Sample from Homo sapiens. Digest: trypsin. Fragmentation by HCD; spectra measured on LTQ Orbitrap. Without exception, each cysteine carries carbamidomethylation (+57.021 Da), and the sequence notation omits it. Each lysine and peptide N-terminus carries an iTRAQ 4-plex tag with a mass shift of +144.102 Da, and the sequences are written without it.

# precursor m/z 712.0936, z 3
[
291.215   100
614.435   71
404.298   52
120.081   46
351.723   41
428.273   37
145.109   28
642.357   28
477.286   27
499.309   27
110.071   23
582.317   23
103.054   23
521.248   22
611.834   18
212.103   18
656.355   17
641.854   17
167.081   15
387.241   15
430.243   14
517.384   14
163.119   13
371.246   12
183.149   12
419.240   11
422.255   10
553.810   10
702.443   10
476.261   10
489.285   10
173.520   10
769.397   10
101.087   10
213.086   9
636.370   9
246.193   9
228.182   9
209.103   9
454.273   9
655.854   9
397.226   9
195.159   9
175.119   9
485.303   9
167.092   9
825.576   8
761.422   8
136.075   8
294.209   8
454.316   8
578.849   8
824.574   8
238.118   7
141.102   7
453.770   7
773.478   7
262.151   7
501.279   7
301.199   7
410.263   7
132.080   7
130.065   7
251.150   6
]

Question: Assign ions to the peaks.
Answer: 291.215 (y1 +K); 404.298 (y2 +L); 517.384 (y3 +L); 614.435 (y4 +P); 824.574 (y6 +PL); 521.248 (b3 +FND); 397.226 (b4²⁺ +K); 453.770 (b5²⁺ +L); 489.285 (b6²⁺ +A); 553.810 (b7²⁺ +E); 582.317 (b8²⁺ +G); 655.854 (b9²⁺ +F); 120.081 (immonium F); 145.109 (tag ion)

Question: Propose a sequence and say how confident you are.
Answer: {"FNDKLAEGFPLPLLK": "confident"}

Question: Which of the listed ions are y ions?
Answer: y1, y2, y3, y4 and y6.